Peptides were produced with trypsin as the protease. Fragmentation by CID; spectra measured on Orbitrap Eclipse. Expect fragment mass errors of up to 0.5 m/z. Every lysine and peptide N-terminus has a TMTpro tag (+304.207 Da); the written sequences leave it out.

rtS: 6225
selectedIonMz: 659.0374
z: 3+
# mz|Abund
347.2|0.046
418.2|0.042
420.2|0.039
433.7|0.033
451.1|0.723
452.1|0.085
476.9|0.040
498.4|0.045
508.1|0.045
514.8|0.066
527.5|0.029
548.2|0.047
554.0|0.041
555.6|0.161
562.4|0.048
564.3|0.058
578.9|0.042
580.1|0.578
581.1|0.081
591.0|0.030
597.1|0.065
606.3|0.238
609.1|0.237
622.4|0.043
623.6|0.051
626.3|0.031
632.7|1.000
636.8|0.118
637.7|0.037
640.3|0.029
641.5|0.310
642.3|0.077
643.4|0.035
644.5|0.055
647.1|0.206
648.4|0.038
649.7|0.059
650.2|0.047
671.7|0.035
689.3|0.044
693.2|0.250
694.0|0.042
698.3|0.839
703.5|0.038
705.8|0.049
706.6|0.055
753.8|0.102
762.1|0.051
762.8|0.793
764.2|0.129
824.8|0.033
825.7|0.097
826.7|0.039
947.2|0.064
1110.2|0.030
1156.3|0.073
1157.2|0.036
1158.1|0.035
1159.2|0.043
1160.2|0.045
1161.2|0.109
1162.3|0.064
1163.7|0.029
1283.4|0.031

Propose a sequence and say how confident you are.
1) TQLGDQYTALEK (99%)

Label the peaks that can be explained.
451.1 = y1 | 580.1 = y2 | 693.2 = y3 | 764.2 = y4 | 514.8 = y6^2 | 1156.3 = y7 | 647.1 = b3 | 947.2 = b6 | 555.6 = b7^2 | 606.3 = b8^2 | 641.5 = b9^2 | 698.3 = b10^2 | 762.8 = b11^2 | 632.7 = b9-H2O^2 | 753.8 = b11-H2O^2 | 452.1 = y1+i | 581.1 = y2+i | 694.0 = y3+i | 1157.2 = y7+i

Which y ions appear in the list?
y1, y2, y3, y4, y6 and y7.

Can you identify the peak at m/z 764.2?
m/z 764.2 = y4; the last 4 residues (ALEK), charge 1+.

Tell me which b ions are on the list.
b3, b6, b7, b8, b9, b10 and b11.

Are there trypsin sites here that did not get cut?
Missed sites: 0.